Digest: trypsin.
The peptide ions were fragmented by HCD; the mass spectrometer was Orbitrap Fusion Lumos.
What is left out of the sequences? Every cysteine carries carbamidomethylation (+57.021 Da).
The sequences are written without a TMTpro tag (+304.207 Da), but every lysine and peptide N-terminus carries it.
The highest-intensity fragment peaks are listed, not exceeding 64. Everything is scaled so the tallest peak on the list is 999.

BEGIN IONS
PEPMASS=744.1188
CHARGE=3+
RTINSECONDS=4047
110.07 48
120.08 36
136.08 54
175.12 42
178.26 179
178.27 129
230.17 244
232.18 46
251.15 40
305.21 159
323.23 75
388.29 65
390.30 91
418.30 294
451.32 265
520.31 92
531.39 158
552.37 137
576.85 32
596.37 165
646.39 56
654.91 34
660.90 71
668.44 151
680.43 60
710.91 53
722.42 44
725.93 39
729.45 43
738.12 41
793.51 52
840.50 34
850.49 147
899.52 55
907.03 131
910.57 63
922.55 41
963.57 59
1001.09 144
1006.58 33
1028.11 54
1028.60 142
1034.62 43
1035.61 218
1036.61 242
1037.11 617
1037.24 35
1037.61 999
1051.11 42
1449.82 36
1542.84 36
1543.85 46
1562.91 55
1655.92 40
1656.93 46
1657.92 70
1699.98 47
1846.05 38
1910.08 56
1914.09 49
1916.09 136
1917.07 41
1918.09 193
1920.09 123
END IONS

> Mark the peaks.
110.07 = H immonium | 305.21 = intact tag | 390.30 = a1 | 418.30 = b1 | 451.32 = y1 | 520.31 = b6(2+) | 531.39 = b2 | 552.37 = y2 | 576.85 = b7(2+) | 596.37 = y7(2+) | 646.39 = b8-NH3(2+) | 654.91 = b8(2+) | 660.90 = y8(2+) | 668.44 = b3 | 680.43 = y3 | 710.91 = b9-NH3(2+) | 738.12 = parent-H2O(3+) | 793.51 = y4 | 850.49 = y11(2+) | 907.03 = y12(2+) | 910.57 = b5 | 922.55 = y5 | 1449.82 = y9 | 1562.91 = y10 | 1699.98 = y11

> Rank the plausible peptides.
LLHIEELRELQTK
Est. probability: 0.99

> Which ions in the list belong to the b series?
b1, b2, b3, b5, b6, b7 and b8.